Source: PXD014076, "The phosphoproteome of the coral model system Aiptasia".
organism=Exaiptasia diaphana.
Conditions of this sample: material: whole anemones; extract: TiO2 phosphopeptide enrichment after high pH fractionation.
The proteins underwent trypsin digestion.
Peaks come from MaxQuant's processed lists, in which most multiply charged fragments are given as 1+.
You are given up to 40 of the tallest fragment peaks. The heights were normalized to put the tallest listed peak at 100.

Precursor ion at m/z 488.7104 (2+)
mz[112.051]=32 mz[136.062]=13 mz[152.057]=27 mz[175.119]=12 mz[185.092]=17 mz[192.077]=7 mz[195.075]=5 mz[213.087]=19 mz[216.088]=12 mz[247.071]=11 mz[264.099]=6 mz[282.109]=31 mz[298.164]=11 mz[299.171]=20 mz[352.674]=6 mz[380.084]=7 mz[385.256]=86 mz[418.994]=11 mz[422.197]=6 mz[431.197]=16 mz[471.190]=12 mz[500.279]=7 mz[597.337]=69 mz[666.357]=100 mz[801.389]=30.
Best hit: DPS[Phospho]PDPLR
Match confidence: firm
Molecular formula: C38H62N11O17P | Monoisotopic mass: 975.4063 Da | Precursor mass error: -0.0 ppm | Share of listed intensity explained: 69% | Bonds covered: 6 of 7 | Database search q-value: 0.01 | Order not shown by the fragments: P6-L7
Ion assignments: [(666.36, "y6-H3PO4"), (385.26, "y3"), (597.34, "y5"), (282.11, "b3-H3PO4"), (299.17, "y5²⁺"), (213.09, "b2"), (185.09, "a2"), (431.20, "y7²⁺"), (175.12, "y1"), (500.28, "y4"), (380.08, "b3"), (422.20, "y7-H2O²⁺"), (195.08, "b2-H2O")]